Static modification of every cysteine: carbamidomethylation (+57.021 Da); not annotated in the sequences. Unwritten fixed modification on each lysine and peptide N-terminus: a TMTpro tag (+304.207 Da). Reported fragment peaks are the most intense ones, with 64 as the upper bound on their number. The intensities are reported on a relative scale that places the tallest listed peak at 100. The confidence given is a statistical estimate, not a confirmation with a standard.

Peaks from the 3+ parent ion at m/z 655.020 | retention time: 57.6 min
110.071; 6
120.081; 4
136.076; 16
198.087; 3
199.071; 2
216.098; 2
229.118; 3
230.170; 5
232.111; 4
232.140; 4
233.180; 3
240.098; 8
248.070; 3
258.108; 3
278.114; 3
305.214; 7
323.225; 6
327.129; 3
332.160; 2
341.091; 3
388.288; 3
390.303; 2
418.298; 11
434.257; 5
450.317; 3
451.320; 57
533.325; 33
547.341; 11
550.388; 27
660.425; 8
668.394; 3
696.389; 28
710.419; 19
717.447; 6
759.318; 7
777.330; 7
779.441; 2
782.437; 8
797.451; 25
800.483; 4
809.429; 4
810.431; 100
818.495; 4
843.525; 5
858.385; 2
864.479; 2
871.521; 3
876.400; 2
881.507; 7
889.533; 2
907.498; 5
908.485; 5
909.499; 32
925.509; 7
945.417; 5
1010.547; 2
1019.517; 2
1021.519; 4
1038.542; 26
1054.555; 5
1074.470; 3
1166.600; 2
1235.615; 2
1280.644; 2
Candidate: IDYNVEQSCVK (prob. 99%)
Modifications: only the fixed ones; Molecular formula: C73[13C]14H141N17[15N]4O27S; Matched intensity: 78%; Cleavages seen: 10 of 10; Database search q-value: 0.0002; Neutral mass: 1962.038 Da
Peaks accounted for:
110.071; 6 n/a
120.081; 4 n/a
136.076; 16 imm. Y
198.087; 3 int(QS-H2O)
199.071; 2 n/a
216.098; 2 int(QS)
229.118; 3 int(VE)
230.170; 5 n/a
232.111; 4 n/a
232.140; 4 n/a
233.180; 3 n/a
240.098; 8 int(EQ-H2O)
248.070; 3 int(SC)
258.108; 3 int(EQ)
278.114; 3 int(YN)
305.214; 7 cleaved tag
323.225; 6 n/a
327.129; 3 n/a
332.160; 2 n/a
341.091; 3 n/a
388.288; 3 n/a
390.303; 2 a1+
418.298; 11 b1+
434.257; 5 n/a
450.317; 3 n/a
451.320; 57 y1+
533.325; 33 b2+
547.341; 11 n/a
550.388; 27 y2+
660.425; 8 n/a
668.394; 3 a3+
696.389; 28 b3+
710.419; 19 y3+
717.447; 6 n/a
759.318; 7 n/a
777.330; 7 n/a
779.441; 2 y4-H2O+
782.437; 8 a4+
797.451; 25 y4+
800.483; 4 n/a
809.429; 4 n/a
810.431; 100 b4+
818.495; 4 n/a
843.525; 5 n/a
858.385; 2 n/a
864.479; 2 n/a
871.521; 3 n/a
876.400; 2 n/a
881.507; 7 a5+
889.533; 2 n/a
907.498; 5 y5-H2O+
908.485; 5 y5-NH3+
909.499; 32 b5+
925.509; 7 y5+
945.417; 5 n/a
1010.547; 2 a6+
1019.517; 2 n/a
1021.519; 4 b6-NH3+
1038.542; 26 b6+
1054.555; 5 y6+
1074.470; 3 n/a
1166.600; 2 b7+
1235.615; 2 b8-H2O+
1280.644; 2 n/a

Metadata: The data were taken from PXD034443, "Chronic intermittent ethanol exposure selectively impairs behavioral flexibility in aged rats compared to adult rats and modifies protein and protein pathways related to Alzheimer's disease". The sample comes from Rattus norvegicus. The proteins were cleaved with trypsin. The data come from Q Exactive HF.